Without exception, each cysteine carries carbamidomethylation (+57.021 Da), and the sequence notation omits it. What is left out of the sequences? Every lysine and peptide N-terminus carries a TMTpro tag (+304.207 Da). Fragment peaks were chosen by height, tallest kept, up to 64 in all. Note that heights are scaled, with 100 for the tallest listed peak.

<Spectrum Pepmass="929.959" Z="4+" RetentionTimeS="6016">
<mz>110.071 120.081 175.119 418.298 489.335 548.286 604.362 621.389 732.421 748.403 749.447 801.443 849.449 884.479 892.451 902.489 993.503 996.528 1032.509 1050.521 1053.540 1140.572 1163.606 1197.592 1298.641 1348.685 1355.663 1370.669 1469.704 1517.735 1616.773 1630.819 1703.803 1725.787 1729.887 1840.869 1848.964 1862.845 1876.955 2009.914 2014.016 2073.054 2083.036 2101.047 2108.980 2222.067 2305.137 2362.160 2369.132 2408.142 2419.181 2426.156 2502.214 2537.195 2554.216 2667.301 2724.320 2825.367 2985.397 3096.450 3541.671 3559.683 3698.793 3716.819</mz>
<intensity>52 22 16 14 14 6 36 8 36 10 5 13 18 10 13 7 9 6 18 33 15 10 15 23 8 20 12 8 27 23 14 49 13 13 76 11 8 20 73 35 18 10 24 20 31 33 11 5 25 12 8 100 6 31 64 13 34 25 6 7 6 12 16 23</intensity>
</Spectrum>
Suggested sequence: unidentified
Neutral mass: 3715.807 Da

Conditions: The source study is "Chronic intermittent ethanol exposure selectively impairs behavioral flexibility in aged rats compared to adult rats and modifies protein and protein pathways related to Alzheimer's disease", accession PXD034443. The material is from Rattus norvegicus. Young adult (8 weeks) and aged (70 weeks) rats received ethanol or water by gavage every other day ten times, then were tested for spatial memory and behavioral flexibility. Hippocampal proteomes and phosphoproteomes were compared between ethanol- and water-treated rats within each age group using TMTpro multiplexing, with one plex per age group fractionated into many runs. Experimental condition: material: hippocampus; time: aged (70 weeks old at start); tmt mix: ethanol gavage and water gavage rats; fraction: 5. The proteins had been digested by trypsin. Instrument used: Q Exactive HF.